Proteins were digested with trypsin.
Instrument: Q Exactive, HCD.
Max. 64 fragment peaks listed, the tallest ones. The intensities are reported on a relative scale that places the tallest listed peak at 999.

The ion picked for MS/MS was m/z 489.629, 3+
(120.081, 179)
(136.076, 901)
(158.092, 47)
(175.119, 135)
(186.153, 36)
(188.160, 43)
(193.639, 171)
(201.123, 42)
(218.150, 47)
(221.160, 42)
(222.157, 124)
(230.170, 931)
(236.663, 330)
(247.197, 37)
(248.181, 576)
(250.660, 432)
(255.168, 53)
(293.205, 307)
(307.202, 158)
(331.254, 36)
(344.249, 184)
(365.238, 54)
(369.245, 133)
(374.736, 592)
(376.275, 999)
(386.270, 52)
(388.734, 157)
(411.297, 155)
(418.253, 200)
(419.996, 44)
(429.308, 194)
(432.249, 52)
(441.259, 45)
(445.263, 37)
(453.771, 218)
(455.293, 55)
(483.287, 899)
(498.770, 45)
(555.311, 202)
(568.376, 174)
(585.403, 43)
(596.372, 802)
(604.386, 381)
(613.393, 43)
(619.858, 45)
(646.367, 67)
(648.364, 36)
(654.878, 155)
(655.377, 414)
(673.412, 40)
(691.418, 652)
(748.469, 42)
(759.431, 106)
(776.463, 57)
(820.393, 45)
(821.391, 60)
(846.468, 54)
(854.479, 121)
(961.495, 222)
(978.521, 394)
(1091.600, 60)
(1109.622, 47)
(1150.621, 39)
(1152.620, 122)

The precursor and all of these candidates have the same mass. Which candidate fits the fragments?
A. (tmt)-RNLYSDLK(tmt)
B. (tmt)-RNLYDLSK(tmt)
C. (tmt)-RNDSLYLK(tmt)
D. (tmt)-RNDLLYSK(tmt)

A - (tmt)-RNLYSDLK(tmt). Counting the matched b and y ions gives 14 for A, 11 for B, 6 for C and 5 for D.

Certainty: confident
Fragment matches: {"y1": 376.275, "y3": 604.386, "y4": 691.418, "y5": 854.479, "b1": 386.270, "b1^2": 193.639, "b2^2": 250.660, "b3": 613.393, "b3^2": 307.202, "b4": 776.463, "b4^2": 388.734, "b5^2": 432.249, "b6": 978.521, "b7": 1091.600, "y4-H2O": 673.412, "b2-NH3": 483.287, "b3-NH3": 596.372, "b4-NH3": 759.431, "b5-NH3": 846.468, "b6-NH3": 961.495, "a3": 585.403, "a4": 748.469, "Y immonium": 136.076, "tag ion": 230.170}